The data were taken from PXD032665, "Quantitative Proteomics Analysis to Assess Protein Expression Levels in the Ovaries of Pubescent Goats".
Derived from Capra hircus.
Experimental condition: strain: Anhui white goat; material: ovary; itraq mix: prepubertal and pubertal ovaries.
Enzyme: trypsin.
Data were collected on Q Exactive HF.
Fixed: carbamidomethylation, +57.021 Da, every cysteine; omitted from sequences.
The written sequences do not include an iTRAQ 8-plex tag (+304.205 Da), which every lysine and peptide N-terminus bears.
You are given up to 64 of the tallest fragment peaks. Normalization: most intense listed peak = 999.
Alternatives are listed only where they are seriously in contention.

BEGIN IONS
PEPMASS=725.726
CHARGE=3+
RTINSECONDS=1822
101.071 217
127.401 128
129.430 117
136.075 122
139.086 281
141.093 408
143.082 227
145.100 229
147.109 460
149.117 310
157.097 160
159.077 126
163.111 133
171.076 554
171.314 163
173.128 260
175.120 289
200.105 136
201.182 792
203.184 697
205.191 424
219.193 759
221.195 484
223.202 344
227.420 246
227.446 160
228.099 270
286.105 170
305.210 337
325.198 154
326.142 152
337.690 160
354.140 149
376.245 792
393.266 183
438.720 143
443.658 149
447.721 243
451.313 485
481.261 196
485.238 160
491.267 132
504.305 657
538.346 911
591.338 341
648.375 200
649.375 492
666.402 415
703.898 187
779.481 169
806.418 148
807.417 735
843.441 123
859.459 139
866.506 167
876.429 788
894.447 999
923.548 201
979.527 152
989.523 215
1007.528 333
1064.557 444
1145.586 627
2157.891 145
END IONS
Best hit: AQSTDSLGTSGSLQSK - 0.99
Chemical formula: C76[13C]14H155N25[15N]2O34 | Share of listed intensity explained: 44% | Bonds covered: 13 of 15 | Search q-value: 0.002 | Precursor neutral mass: 2174.156 Da | Residues the ladder does not order: T4-D5, T9-S10
Peak identities:
101.071,immonium Q
305.210,whole tag
325.198,y3-NH3²⁺
376.245,b1
451.313,y1
504.305,b2
538.346,y2
591.338,b3
649.375,y3-NH3
666.402,y3
779.481,y4
807.417,b5
866.506,y5
876.429,b6-H2O
894.447,b6
923.548,y6
979.527,a7
989.523,b7-H2O
1007.528,b7
1064.557,b8